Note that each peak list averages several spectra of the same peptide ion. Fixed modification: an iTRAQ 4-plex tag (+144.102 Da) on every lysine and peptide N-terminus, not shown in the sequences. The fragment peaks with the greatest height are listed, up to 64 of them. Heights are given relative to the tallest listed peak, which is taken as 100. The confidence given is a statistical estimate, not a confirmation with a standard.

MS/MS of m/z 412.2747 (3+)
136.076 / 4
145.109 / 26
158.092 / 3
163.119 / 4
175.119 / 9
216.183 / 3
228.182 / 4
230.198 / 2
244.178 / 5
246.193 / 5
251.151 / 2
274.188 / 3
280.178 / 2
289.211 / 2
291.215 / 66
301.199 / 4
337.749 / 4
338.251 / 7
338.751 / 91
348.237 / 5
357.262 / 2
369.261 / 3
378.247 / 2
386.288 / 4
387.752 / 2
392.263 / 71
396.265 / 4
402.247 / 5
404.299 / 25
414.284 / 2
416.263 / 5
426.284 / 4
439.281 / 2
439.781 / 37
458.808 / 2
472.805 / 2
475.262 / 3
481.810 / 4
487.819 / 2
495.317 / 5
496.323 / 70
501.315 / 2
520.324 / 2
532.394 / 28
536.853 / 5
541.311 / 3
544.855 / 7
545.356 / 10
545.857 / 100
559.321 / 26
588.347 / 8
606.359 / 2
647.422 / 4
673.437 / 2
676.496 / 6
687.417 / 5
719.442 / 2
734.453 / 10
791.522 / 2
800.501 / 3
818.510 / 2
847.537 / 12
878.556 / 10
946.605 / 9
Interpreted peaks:
y1 +K 291.215
y2 +L 404.299
y3 +K 676.496
y3++ 338.751
y4 +D 791.522
y4++ 396.265
y5 +S 878.556
y5++ 439.781
y6++ +L 496.323
b1 +V 244.178
b2 +L 357.262
b4 +SD 559.321
b5++ +K 416.263
b6++ +L 472.805
y1-NH3 274.188
y2-H2O 386.288
y4-NH3++ 387.752
b3-H2O 426.284
b4-H2O 541.311
a1 216.183
int(SDK) 475.262
int(DKL) 501.315
int(LSDK) 588.347
whole tag 145.109
First choice: VLSDKLK - 0.50; alternatively VISDKIK - 0.50

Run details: The sample was sourced from Plasmodium falciparum. Fragmented by HCD.